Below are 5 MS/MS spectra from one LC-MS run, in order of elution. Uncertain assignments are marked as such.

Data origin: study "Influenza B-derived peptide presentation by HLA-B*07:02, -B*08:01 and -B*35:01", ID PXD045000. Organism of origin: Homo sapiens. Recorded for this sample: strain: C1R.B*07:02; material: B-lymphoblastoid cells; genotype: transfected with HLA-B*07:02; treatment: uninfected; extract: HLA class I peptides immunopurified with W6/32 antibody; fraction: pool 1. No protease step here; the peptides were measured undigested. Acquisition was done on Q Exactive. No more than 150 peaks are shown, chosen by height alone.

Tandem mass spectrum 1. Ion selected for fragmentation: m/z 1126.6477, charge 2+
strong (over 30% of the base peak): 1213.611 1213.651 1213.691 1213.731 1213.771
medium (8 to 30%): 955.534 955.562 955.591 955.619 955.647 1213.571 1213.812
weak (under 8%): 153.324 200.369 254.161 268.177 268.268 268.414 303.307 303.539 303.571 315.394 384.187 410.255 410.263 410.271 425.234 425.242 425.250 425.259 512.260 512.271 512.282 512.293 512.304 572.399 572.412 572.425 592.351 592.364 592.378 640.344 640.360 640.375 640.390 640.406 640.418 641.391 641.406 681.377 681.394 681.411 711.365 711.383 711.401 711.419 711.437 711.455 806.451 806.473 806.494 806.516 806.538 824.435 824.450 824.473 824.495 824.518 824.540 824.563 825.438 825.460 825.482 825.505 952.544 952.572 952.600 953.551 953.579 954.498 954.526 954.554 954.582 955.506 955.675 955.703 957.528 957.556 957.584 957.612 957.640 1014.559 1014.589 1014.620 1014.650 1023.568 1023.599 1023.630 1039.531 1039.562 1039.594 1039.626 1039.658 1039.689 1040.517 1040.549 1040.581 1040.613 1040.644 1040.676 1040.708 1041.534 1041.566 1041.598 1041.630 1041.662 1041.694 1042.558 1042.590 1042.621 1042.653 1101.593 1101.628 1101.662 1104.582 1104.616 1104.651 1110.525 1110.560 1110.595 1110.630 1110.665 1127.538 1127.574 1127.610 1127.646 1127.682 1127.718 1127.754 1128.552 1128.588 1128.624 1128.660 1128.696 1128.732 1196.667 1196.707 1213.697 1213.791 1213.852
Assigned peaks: no ion series assigned
Proposed sequence: none found

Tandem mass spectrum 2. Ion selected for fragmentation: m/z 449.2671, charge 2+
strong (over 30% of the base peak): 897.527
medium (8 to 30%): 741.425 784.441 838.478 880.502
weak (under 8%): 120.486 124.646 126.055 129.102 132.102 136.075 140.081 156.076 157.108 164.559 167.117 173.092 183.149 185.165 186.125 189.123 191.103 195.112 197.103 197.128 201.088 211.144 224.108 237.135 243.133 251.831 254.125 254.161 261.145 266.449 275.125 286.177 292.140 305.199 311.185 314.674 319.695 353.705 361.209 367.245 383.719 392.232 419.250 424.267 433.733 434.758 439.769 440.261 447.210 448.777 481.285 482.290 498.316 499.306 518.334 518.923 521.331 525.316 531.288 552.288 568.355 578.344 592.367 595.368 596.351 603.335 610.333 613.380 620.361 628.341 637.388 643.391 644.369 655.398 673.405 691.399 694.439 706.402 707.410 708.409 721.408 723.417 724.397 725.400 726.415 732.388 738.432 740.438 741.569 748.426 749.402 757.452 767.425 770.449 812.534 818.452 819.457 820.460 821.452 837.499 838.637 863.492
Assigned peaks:
* 132.102 = y1
* 261.145 = y2
* 531.288 = y5
* 644.369 = y6
* 741.425 = y7
* 254.161 = b2
* 367.245 = b3
* 424.267 = b4
* 481.285 = b5
* 637.388 = b6
* 383.719 = b7++
* 243.133 = y2-H2O
* 723.417 = y7-H2O
* 724.397 = y7-NH3
* 237.135 = b2-NH3
* 620.361 = b6-NH3
* 748.426 = b7-H2O
* 749.402 = b7-NH3
* 440.261 = prec-H2O++
* 897.527 = prec
* 482.290 = b5 M+1
Proposed sequence: RPLGGREL, probability 0.90
Mods: none | Bond coverage: 7 of 7 | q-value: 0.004 | Taxon: Homo sapiens

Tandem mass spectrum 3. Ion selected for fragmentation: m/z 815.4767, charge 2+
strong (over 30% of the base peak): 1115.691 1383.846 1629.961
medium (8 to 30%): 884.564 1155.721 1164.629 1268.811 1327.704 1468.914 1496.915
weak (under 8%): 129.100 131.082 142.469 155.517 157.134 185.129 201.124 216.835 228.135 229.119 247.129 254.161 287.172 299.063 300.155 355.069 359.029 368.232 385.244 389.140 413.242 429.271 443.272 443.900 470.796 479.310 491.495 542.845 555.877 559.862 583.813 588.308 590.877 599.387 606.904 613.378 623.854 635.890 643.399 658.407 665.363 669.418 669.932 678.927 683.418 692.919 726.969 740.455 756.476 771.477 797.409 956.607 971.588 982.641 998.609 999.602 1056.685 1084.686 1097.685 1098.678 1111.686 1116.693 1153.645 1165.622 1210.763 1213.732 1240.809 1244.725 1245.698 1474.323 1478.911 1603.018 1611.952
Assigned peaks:
* 247.129 = y2
* 1244.725 = y11
* 287.172 = b3
* 643.399 = b6
* 756.476 = b7
* 884.564 = b8
* 971.588 = b9
* 1084.686 = b10
* 542.845 = b10++
* 1155.721 = b11
* 1268.811 = b12
* 1383.846 = b13
* 1496.915 = b14
* 229.119 = y2-H2O
* 368.232 = b4-H2O
* 683.418 = b13-H2O++
* 1478.911 = b14-H2O
* 740.455 = b14-NH3++
* 131.082 = a2
* 1056.685 = a10
* 1240.809 = a12
* 1468.914 = a14
* 1629.961 = prec
* 300.155 = internal-ALD
* 385.244 = internal-SLAL
* 413.242 = internal-LALD
Proposed sequence: ASKVTRLKSLALDID, probability 0.99
Mods: none | Bond coverage: 11 of 14 | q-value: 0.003 | Taxon: Homo sapiens

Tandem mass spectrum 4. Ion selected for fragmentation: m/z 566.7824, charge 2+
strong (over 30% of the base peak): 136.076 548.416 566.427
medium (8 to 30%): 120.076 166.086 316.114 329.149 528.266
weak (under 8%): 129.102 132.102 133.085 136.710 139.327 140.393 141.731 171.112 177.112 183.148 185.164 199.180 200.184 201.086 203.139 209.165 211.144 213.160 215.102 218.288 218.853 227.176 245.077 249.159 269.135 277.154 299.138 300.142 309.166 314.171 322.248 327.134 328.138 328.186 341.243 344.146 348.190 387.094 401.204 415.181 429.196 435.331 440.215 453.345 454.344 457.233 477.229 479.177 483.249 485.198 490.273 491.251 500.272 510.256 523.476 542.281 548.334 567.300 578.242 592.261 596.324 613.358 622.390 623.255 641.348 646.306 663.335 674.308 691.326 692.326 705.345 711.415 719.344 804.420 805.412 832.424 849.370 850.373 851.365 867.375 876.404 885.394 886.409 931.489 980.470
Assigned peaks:
* 166.086 = y1
* 329.149 = y2
* 213.160 = b2
* 328.186 = b3
* 457.233 = b4
* 528.266 = b5
* 641.348 = b6
* 804.420 = b7
* 510.256 = b5-H2O
* 185.164 = a2
* 500.272 = a5
* 613.358 = a6
* 314.171 = internal-EAI
* 316.114 = internal-DEA
* 344.146 = internal-VDE
* 348.190 = internal-AIY
* 415.181 = internal-VDEA
* 429.196 = internal-DEAI
* 440.215 = internal-IYY
* 136.076 = imm(Y)
Proposed sequence: IVDEAIYYF, probability 0.95
Mods: none | Bond coverage: 7 of 8 | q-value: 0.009 | Taxon: Homo sapiens

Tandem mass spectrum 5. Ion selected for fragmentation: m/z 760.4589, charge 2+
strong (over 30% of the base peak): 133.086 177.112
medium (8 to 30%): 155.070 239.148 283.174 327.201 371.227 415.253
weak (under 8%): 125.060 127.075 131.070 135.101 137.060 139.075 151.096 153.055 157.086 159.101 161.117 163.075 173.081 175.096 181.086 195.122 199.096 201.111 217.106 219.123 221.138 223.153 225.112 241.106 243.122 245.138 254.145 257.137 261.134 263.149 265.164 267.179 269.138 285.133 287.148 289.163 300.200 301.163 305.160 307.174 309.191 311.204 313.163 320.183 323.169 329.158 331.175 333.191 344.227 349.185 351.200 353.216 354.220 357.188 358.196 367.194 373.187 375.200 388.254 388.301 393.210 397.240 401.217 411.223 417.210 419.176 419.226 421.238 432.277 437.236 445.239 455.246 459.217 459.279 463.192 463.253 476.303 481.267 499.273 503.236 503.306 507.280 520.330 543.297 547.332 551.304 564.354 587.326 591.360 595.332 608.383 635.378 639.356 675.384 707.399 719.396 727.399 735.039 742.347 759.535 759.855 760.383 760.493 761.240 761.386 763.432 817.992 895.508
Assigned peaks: no ion series assigned
Proposed sequence: not identified